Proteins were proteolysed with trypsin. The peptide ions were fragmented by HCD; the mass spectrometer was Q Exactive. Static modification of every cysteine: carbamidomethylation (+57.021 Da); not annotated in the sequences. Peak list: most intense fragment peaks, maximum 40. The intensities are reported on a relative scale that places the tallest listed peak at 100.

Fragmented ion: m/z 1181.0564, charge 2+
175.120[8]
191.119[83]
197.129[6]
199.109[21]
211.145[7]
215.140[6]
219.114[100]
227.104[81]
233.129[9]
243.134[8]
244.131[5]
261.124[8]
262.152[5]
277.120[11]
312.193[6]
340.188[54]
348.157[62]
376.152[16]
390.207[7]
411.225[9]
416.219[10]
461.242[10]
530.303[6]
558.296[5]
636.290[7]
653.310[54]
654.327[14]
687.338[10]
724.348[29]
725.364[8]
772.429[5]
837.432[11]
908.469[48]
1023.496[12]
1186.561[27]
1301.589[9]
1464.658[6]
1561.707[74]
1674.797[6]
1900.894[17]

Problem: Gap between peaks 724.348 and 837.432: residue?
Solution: The difference is 113.084, which corresponds to leucine or isoleucine (L/I), residue mass 113.084.

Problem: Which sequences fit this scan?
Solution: {"AFELPELPYDYDALAPYMSR": "near certain"}

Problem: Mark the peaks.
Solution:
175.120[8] [y1]
191.119[83] [a2]
197.129[6] [unknown]
199.109[21] [int PE-28]
211.145[7] [int LP]
215.140[6] [int EL-28]
219.114[100] [b2]
227.104[81] [int PE]
233.129[9] [int PY-28]
243.134[8] [int EL]
244.131[5] [unknown]
261.124[8] [int PY]
262.152[5] [y2]
277.120[11] [int FE]
312.193[6] [unknown]
340.188[54] [int ELP]
348.157[62] [b3]
376.152[16] [int PYD]
390.207[7] [int FEL]
411.225[9] [unknown]
416.219[10] [unknown]
461.242[10] [b4]
530.303[6] [a5]
558.296[5] [b5]
636.290[7] [y5-17]
653.310[54] [y5]
654.327[14] [unknown]
687.338[10] [b6]
724.348[29] [y6]
725.364[8] [unknown]
772.429[5] [unknown]
837.432[11] [y7]
908.469[48] [y8]
1023.496[12] [y9]
1186.561[27] [y10]
1301.589[9] [y11]
1464.658[6] [y12]
1561.707[74] [y13]
1674.797[6] [y14]
1900.894[17] [y16]

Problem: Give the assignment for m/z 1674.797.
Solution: Peak at m/z 1674.797, assigned y14: the last 14 residues (LPYDYDALAPYMSR), charge 1+.

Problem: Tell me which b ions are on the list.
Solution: b2, b3, b4, b5 and b6.

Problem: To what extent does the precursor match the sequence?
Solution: The computed m/z is 1181.0590; the error is therefore -2.2 ppm.